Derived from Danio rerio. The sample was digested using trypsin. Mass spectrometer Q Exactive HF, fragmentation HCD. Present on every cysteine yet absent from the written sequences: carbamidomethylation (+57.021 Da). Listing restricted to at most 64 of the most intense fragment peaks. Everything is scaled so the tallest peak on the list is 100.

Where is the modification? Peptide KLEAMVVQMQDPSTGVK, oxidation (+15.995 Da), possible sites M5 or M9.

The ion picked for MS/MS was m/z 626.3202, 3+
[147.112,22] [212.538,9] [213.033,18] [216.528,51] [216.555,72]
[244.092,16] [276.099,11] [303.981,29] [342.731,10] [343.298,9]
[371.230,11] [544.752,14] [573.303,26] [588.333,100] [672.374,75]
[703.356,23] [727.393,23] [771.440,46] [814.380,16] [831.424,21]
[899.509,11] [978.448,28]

ion(s): b6 at 672.374, b7 at 771.440 and y9 at 978.448 | fits: M9 | does not fit: M5. The site of modification is M9; the peptide is KLEAMVVQM(ox)QDPSTGVK.

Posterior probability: 0.99
Matched peaks:
147.112	y1
244.092	int QD
276.099	int QM(ox)
371.230	b3
544.752	y10-H2O++
573.303	b5
588.333	y6
672.374	b6
703.356	y7
771.440	b7
814.380	y8-NH3
831.424	y8
899.509	b8
978.448	y9